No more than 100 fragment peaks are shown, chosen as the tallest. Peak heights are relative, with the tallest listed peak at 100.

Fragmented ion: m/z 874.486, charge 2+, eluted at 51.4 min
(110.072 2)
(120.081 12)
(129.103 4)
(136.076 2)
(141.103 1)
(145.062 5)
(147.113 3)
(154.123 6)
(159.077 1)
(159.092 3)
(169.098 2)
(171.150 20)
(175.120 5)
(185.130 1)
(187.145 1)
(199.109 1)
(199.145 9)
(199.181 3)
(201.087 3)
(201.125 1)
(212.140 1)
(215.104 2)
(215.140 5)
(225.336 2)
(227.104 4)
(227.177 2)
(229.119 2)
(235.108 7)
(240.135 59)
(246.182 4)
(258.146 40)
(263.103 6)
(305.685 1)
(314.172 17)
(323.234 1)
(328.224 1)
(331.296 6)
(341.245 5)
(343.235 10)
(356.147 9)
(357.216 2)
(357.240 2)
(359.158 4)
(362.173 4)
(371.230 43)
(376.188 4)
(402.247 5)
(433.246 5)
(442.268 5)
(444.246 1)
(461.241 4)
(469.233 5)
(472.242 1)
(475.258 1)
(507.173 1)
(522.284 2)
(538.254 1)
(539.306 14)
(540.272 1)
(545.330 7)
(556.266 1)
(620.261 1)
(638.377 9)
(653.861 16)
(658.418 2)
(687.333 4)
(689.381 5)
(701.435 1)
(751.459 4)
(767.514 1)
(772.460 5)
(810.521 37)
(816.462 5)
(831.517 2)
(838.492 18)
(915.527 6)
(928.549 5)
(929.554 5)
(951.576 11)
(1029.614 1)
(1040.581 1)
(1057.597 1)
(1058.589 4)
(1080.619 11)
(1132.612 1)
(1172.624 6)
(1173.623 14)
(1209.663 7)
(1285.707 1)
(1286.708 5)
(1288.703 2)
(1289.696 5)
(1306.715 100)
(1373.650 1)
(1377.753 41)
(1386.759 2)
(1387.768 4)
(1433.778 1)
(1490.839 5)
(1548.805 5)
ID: [Carbamyl]-TLIAPEELSLVHNLR, probability 90%
Formula: C77H130N22O24 | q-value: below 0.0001 | Organism: Mus musculus | Residues whose order the peaks leave open: P5-E6, N13-L14
Fragment matches: y11 1306.715, b2-H2O 240.135, b3 371.230, y12 1377.753, b2 258.146, y7 838.492, y11 2+ 653.861, y4 539.306, y9 1080.619, y8 951.576, a3 343.235, y5 638.377, int(PEE) 356.147, b4 442.268, y12 2+ 689.381, int(PEEL) 469.233, b1 145.062, y13 1490.839, y11-NH3 1289.696, y1 175.120, y3 402.247, int(PE) 227.104, y6 751.459, int(LI-CO) 199.181, imm H 110.072, int(LI) 227.177, y11-H2O 1288.703, y4-NH3 522.284, int(AP) 169.098, int(PEELS) 556.266, int(AP-CO) 141.103, int(IA) 185.130, int(LS) 201.125, int(PE-CO) 199.109

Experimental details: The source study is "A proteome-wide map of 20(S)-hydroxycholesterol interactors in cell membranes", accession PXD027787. The sample derives from Mus musculus. Experimental condition: strain: NIH3T3; material: cell lysate; extract: biotinylated 20(S)-hydroxycholesterol probe pulldown. The enzyme used for digestion was trypsin. Fragmentation | HCD.